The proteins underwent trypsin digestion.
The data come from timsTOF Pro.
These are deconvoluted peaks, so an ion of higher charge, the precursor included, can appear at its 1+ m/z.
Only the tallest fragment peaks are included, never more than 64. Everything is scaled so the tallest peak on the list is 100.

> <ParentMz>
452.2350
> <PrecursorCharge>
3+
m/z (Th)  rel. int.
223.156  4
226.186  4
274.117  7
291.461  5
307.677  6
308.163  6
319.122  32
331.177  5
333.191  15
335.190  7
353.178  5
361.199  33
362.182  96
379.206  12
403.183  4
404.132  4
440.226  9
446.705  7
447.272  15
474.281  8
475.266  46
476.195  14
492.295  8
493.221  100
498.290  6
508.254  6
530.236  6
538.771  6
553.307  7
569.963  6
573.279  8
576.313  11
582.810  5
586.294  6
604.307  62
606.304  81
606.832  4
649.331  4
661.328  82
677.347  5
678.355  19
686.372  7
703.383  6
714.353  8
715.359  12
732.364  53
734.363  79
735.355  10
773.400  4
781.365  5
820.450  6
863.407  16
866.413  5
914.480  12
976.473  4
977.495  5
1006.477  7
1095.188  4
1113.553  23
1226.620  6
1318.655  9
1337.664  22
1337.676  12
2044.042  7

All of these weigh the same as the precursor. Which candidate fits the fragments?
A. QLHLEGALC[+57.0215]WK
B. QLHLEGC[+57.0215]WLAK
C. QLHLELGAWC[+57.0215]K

Selected: A, QLHLEGALC[+57.0215]WK.

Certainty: almost certain, 99%
Fragment annotation:
  333.191 y2
  493.221 y3
  606.304 y4
  677.347 y5
  734.363 y6
  863.407 y7
  976.473 y8
  1113.553 y9
  1226.620 y10
  379.206 b3
  492.295 b4
  678.355 b6
  476.195 y3-NH3
  361.199 b3-H2O
  362.182 b3-NH3
  474.281 b4-H2O
  475.266 b4-NH3
  604.307 b5-NH3
  661.328 b6-NH3
  732.364 b7-NH3